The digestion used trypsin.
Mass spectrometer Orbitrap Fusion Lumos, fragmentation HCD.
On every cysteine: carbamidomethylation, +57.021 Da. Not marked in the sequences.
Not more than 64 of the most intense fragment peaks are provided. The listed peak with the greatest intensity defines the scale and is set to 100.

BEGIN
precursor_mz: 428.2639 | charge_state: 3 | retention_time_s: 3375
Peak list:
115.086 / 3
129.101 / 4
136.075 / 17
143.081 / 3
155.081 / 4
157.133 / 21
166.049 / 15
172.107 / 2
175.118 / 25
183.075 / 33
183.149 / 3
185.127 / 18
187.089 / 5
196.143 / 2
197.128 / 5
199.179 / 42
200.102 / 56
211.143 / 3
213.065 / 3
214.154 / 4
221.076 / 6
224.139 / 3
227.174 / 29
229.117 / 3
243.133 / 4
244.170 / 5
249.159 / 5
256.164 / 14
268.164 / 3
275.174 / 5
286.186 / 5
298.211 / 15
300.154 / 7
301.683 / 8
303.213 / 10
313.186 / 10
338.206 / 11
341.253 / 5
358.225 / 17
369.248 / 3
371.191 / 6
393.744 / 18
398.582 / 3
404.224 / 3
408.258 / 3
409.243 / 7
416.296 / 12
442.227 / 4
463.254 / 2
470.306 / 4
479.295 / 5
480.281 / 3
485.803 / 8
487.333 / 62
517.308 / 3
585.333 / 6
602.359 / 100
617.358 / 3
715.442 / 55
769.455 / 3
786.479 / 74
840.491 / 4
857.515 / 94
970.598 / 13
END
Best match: AQLLAAIDALKR (prob. 0.99)
Modifications: none | Chemical formula: C57H103N17O16 | Mass error: -5.4 ppm | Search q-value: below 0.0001 | Observed mass: 1281.770 Da | Order not fixed by the main ion series: A1-Q2
Identified fragments: 175.118 (y1), 303.213 (y2), 416.296 (y3), 487.333 (y4), 244.170 (y4++), 602.359 (y5), 301.683 (y5++), 715.442 (y6), 358.225 (y6++), 786.479 (y7), 393.744 (y7++), 857.515 (y8), 970.598 (y9), 485.803 (y9++), 200.102 (b2), 313.186 (b3), 286.186 (y2-NH3), 470.306 (y4-NH3), 585.333 (y5-NH3), 769.455 (y7-NH3), 840.491 (y8-NH3), 183.075 (b2-NH3), 408.258 (b4-H2O), 409.243 (b4-NH3), 479.295 (b5-H2O), 480.281 (b5-NH3), 172.107 (a2), 115.086 (int. AA-CO), 143.081 (int. AA), 157.133 (int. LA-CO), 185.127 (int. LA), 199.179 (int. LL-CO), 227.174 (int. LL), 229.117 (int. ID), 256.164 (int. LAA), 298.211 (int. LLA), 300.154 (int. AID), 369.248 (int. LLAA), 371.191 (int. AAID)